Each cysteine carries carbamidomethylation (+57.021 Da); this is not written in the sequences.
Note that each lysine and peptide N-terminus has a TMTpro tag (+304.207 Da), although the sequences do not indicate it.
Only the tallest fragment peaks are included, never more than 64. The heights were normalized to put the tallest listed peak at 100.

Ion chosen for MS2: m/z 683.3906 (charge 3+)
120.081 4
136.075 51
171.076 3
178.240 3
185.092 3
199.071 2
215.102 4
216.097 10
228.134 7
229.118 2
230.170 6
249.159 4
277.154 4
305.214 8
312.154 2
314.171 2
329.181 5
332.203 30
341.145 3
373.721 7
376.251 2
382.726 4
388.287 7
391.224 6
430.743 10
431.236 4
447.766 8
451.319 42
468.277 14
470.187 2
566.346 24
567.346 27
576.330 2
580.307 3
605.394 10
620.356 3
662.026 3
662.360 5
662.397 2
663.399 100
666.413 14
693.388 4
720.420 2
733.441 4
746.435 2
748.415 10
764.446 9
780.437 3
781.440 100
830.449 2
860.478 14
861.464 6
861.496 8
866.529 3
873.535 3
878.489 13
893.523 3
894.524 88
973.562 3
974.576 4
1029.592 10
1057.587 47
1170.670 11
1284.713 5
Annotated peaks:
- Y immonium, 136.075
- internal VD, 215.102
- internal NT, 216.097
- internal LN, 228.134
- internal DL, 229.118
- internal LY-28, 249.159
- internal LY, 277.154
- intact tag, 305.214
- internal VVD, 314.171
- internal LNT, 329.181
- y3^2, 332.203
- y4-18^2, 373.721
- y4^2, 382.726
- y5-18^2, 430.743
- y5-17^2, 431.236
- y1, 451.319
- b1, 468.277
- y2, 566.346
- b2, 567.346
- y3, 663.399
- b3, 666.413
- y4-18, 746.435
- y4, 764.446
- b4, 781.440
- y5-18, 860.478
- y5-17, 861.464
- a5, 866.529
- y5, 878.489
- b5, 894.524
- y6-18, 973.562
- a6, 1029.592
- b6, 1057.587
- b7, 1170.670
- b8, 1284.713
Putative peptide: YVVDLYLNTPDK
How sure: very strong
Alternatives: nothing close
Elemental formula: C83[13C]14H152N16[15N]4O27; Precursor mass error: +0.6 ppm; Bond coverage: 11 of 11; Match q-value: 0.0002; From protein: Ankyrin repeat and LEM domain-containing protein 2 (ANKLE2, Q86XL3); Neutral mass: 2047.150 Da; Residues whose order the peaks leave open: none

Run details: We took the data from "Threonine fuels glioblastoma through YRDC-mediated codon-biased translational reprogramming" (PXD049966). This sample is of Homo sapiens origin. Conditions of this sample: strain: GSC456; material: glioblastoma stem cells; health: glioblastoma; fraction: 04. Digestion enzyme: trypsin. The fragmentation method was HCD, and the measurements were made on Orbitrap Fusion Lumos.